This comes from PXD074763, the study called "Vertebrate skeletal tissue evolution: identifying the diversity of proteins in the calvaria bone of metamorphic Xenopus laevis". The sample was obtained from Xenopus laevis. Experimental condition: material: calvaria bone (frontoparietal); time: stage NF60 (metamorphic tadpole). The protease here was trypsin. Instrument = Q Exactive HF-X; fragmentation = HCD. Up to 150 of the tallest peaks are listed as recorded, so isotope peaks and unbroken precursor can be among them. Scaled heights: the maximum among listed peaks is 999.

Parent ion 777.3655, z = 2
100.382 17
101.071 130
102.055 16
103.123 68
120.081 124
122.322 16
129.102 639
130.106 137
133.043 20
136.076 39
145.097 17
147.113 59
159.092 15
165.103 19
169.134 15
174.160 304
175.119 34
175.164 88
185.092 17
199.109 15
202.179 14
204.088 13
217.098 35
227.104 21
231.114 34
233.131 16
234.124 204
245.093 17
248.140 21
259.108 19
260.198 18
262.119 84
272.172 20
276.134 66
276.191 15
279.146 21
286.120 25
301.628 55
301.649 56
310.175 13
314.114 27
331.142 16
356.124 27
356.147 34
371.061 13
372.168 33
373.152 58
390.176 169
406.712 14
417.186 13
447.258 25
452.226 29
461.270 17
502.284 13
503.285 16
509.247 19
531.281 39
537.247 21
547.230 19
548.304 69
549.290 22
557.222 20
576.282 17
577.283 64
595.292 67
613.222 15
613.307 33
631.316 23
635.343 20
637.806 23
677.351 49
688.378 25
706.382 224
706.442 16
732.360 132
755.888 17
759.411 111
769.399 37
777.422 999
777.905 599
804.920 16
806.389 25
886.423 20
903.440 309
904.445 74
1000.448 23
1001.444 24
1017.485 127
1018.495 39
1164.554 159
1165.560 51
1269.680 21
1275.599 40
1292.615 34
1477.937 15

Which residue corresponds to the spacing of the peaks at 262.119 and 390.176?
The observed gap, 128.057, agrees with the residue mass of glutamine (Q), 128.059.

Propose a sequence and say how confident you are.
NFQFNPEESNSLK
Probability: 0.99

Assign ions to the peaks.
101.071 -> Imm-Q, 102.055 -> Imm-E, 120.081 -> Imm-F, 129.102 -> y1-18, 130.106 -> y1-18 isotope, 147.113 -> y1, 234.124 -> a2, 245.093 -> b2-17, 260.198 -> y2, 262.119 -> b2, 356.147 -> internal-PEE, 372.168 -> b3-18, 373.152 -> b3-17, 390.176 -> b3, 452.226 -> y8^2+, 461.270 -> y4, 509.247 -> y9^2+, 531.281 -> y5-17, 537.247 -> b4, 548.304 -> y5, 557.222 -> internal-PEESN, 637.806 -> y11-18^2+, 677.351 -> y6, 806.389 -> y7, 886.423 -> y8-17, 903.440 -> y8, 904.445 -> y8 isotope, 1017.485 -> y9, 1018.495 -> y9 isotope, 1164.554 -> y10, 1165.560 -> y10 isotope, 1275.599 -> y11-17, 1292.615 -> y11